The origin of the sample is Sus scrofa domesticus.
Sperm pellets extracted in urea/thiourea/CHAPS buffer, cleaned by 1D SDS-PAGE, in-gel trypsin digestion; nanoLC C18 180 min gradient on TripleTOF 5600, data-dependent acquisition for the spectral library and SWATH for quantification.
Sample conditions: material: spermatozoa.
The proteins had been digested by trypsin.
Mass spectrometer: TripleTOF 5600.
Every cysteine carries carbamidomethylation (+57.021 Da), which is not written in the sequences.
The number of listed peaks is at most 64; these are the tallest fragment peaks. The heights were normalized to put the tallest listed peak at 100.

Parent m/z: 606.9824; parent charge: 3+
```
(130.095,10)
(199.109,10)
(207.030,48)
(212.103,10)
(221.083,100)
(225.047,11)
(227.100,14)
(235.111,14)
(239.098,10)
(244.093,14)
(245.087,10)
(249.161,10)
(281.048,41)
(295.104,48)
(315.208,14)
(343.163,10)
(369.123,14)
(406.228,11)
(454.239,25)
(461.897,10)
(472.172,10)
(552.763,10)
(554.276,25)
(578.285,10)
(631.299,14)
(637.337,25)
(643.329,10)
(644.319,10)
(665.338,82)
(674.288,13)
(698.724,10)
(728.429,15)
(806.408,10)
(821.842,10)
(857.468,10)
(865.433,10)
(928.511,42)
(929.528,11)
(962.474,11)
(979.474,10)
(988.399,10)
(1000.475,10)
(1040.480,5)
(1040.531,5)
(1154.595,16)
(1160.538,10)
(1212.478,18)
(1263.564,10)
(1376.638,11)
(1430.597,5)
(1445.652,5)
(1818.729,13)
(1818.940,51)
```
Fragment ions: 665.338 (b6), 1818.940 (precursor), 928.511 (y9), 454.239 (b4), 1154.595 (y11), 728.429 (y7), 315.208 (y3), 962.474 (b9), 1376.638 (b13), 857.468 (y8), 865.433 (y16-18^2+), 1263.564 (b12), 1040.531 (y10-17)
Peptide call: ARPEPNPEAEGDLKPAK [0.99]
Molecular formula: C78H127N23O27
Calculated monoisotopic mass: 1817.9272 Da
Mass error: -1.0 ppm
Residues whose order the peaks leave open: A1-E4, P5-N6, P7-E8, G11-D12, P15-K17